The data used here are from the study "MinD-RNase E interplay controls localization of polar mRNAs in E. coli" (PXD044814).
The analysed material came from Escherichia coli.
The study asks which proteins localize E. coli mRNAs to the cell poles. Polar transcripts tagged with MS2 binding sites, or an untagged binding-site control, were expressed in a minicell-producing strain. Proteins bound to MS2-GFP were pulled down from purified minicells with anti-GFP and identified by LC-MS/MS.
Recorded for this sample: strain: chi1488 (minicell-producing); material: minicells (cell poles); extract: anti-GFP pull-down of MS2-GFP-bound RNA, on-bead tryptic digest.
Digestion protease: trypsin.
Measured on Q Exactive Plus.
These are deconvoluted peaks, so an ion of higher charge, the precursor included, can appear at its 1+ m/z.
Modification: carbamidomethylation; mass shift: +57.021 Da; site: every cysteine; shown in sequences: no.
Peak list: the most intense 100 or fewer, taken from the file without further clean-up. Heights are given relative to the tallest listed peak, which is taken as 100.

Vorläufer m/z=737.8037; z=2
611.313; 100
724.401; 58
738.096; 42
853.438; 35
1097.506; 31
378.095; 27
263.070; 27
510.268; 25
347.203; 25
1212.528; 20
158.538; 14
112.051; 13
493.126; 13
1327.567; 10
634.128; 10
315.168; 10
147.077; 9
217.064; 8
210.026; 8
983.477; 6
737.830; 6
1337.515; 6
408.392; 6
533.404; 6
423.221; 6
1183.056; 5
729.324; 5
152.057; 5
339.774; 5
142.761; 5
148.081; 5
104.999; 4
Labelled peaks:
263.07,b2
347.20,y3
378.10,b3
493.13,b4
510.27,y4
611.31,y5
724.40,y6
853.44,y7
1097.51,y9
1212.53,y10
1327.57,y11
Interpretation: M[Oxidation]DDDEEITYTAR - confident
Intensity explained: 67%; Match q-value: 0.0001; From protein: DNA translocase FtsK (ftsK, Q8X5H9); Location: 272-283; Protein's organism: Escherichia coli